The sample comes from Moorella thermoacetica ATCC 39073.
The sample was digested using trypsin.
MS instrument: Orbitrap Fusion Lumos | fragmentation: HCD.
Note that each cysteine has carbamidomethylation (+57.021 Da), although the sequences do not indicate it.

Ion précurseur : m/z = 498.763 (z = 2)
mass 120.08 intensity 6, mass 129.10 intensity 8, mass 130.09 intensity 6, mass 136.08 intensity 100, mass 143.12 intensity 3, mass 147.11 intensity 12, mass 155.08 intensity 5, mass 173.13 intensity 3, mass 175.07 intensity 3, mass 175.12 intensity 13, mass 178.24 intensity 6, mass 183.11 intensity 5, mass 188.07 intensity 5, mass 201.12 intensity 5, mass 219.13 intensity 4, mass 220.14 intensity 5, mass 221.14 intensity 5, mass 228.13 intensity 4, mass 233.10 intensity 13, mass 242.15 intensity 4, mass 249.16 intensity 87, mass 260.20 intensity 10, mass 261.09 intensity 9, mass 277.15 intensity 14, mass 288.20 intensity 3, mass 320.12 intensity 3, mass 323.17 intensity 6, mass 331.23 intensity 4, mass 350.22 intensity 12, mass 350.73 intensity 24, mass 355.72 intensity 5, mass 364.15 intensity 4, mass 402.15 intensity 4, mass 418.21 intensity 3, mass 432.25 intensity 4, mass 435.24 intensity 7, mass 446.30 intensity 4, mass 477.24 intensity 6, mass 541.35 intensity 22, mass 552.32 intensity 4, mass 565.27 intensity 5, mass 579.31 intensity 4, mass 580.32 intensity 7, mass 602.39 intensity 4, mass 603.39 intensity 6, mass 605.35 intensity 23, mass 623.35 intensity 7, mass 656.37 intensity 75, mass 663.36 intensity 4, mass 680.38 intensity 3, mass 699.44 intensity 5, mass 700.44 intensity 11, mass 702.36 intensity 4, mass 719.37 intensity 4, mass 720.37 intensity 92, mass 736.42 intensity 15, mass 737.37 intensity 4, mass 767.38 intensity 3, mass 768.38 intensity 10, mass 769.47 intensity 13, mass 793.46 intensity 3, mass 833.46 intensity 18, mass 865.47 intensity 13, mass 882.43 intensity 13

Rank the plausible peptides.
YLDGIM[Oxidation]IR - very strong, 99%

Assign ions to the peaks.
136.08: Imm-Y
175.12: y1
249.16: a2
277.15: b2
288.20: y2
418.21: y3-NH3
435.24: y3
541.35: y5-CH4SO
605.35: y5
656.37: y6-CH4SO
702.36: y6-H2O
720.37: y6
833.46: y7

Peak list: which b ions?
b2.

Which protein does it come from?
Ornithine carbamoyltransferase (Moth_2286, Q2RG66), residues 104 to 111; the same sequence is also encoded elsewhere (other genes: 1).